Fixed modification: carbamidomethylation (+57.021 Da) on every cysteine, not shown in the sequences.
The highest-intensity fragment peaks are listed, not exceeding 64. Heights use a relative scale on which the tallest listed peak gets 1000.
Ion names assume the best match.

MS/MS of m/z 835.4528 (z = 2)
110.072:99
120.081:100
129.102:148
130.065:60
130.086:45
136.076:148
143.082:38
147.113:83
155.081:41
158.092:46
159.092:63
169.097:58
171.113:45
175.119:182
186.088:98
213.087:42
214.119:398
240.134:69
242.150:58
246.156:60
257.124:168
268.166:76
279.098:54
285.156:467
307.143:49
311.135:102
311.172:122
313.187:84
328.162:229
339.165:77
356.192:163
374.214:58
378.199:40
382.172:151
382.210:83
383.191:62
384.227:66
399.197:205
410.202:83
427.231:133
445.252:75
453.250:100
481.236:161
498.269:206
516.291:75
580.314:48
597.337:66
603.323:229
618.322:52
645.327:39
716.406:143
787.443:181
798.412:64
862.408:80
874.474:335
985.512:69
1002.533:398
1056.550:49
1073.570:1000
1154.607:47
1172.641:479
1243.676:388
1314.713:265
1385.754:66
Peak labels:
175.119  y1 +R
246.156  y2 +A
374.214  y3 +Q
445.252  y4 +A
516.291  y5 +A
603.323  y6 +S
716.406  y7 +I
787.443  y8 +A
874.474  y9 +S
1002.533  y10 +Q
1073.570  y11 +A
1172.641  y12 +V
1243.676  y13 +A
1314.713  y14 +A
1385.754  y15 +A
214.119  b2 +VN
285.156  b3 +A
356.192  b4 +A
427.231  b5 +A
498.269  b6 +A
597.337  b7 +V
1154.607  b13
158.092  y1-NH3
985.512  y10-NH3
1056.550  y11-NH3
339.165  b4-NH3
410.202  b5-NH3
481.236  b6-NH3
580.314  b7-NH3
143.082  int. AA
171.113  int. AV
186.088  int. NA
242.150  int. AAV
257.124  int. NAA
313.187  int. AAAV
328.162  int. NAAA
Matches:
1. VNAAAAVAQSAISAAQAR: secure, 98%
Modifications: none
Molecular formula: C69H120N24O24
Calculated mass: 1668.8907 Da
Cleavages seen: 16 of 17
Measured neutral mass: 1668.891 Da
Stretches of unproven order: V1-N2

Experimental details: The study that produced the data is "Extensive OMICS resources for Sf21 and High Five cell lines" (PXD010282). Organisms in this study: Spodoptera frugiperda and Trichoplusia ni. Sample details: strain: Sf21; material: cells; extract: tryptic peptides, high pH reversed-phase prefractionated; method: MaxQuant Andromeda peak list, HCD FTMS. Proteins were cut into peptides with trypsin. The peak lists were processed by MaxQuant, which moves fragments of known charge to their 1+ m/z.